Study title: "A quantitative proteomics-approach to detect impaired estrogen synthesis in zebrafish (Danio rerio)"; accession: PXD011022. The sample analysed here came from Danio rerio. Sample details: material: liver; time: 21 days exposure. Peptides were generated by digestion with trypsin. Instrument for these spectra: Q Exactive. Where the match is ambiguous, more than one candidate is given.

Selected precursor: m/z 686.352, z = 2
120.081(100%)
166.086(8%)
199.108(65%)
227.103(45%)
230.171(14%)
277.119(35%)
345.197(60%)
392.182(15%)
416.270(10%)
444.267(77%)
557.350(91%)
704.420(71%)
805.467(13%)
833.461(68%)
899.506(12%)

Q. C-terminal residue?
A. The residue is phenylalanine (F).

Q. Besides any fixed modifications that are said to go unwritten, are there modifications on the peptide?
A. Yes. Present: a TMT 6/10/11-plex tag on the N-terminus.

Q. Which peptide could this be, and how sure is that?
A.
1. [TMT6plex]-DVIFEFPEF (prob. 99%)

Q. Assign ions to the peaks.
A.
120.08,immonium F
166.09,y1
199.11,int PE-CO
227.10,int PE
230.17,tag ion
277.12,y2-H2O
345.20,b1
392.18,y3
416.27,a2
444.27,b2
557.35,b3
704.42,b4
805.47,a5
833.46,b5

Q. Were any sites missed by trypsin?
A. No.